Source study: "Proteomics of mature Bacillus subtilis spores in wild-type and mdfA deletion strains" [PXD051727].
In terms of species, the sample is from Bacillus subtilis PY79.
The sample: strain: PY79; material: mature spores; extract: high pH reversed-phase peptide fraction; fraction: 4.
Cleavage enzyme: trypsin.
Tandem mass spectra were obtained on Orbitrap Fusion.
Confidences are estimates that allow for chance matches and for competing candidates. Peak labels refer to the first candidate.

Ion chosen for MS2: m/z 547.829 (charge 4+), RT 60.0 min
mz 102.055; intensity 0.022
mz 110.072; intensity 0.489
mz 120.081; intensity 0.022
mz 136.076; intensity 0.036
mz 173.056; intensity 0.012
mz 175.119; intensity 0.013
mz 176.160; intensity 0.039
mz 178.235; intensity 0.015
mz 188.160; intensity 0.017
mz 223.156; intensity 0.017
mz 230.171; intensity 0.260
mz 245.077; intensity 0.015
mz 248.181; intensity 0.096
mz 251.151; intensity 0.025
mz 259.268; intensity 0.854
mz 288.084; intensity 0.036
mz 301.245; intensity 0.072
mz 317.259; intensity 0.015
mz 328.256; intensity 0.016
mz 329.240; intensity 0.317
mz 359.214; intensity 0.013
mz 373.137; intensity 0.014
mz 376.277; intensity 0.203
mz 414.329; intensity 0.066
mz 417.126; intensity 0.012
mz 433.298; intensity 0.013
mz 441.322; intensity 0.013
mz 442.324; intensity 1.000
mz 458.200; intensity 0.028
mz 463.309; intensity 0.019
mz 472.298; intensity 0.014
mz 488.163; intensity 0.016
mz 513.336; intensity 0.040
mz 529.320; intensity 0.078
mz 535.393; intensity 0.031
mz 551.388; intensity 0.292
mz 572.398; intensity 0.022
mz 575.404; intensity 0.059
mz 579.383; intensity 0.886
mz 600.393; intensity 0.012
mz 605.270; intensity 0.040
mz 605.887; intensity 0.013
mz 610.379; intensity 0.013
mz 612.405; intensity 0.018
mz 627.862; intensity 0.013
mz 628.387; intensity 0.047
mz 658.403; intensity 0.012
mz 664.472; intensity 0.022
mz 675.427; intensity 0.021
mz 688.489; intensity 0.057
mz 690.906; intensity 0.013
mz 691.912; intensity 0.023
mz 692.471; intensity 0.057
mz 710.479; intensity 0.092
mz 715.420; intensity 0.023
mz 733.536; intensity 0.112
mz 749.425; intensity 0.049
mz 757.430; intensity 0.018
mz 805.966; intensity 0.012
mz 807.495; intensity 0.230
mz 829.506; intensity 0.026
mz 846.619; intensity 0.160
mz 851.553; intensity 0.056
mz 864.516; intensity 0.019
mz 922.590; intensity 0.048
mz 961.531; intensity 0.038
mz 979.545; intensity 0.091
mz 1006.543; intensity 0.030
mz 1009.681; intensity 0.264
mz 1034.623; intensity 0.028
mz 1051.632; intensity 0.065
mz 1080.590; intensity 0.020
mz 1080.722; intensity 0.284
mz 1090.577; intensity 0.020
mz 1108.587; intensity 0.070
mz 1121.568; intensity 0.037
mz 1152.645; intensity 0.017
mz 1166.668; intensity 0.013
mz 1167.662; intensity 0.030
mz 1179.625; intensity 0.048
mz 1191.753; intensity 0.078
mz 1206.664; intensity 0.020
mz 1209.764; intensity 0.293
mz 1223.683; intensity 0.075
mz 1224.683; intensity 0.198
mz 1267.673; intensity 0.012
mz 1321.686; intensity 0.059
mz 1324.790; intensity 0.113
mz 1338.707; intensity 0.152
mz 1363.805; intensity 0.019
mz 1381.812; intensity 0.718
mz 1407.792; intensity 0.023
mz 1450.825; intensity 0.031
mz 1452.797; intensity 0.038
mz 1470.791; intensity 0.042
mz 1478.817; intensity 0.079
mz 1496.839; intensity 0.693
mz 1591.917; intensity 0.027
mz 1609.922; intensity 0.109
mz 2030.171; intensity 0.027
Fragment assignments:
442.324	b2
579.383	b3
1381.812	y8
1496.839	y9
110.072	imm(H)
329.240	b1
1209.764	y6
551.388	a3
1080.722	y5
1009.681	y4
230.171	tag ion
807.495	b5
376.277	y1
846.619	y3
1324.790	y7
733.536	y2
1609.922	y10
979.545	b7
1478.817	y9-18
1191.753	y6-18
301.245	a1
1108.587	b8
414.329	a2
692.471	b4
1179.625	b9
961.531	b7-18
288.084	int(DGD)
136.076	imm(Y)
1591.917	y10-18
251.151	int(LH)
102.055	imm(E)
664.472	a4
1080.590	a8
1090.577	b8-18
1363.805	y8-18
864.516	b6
223.156	int(LH-28)
245.077	int(DE)
373.137	int(GDEA)
417.126	int(DGDE)
173.056	int(DG)
Best match: [TMT6plex]-VLHLDGDEAYLK[TMT6plex]K[TMT6plex], 99%
Modified residues: a TMT 6/10/11-plex tag on the N-terminus, a TMT 6/10/11-plex tag on K12 and a TMT 6/10/11-plex tag on K13
Calculated mass: 2187.2872 Da
Matched intensity: 71%
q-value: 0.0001
Protein match: Sporulation-specific protease YabG (yabG, P37548)
Location: 111-123
Order taken from the database: none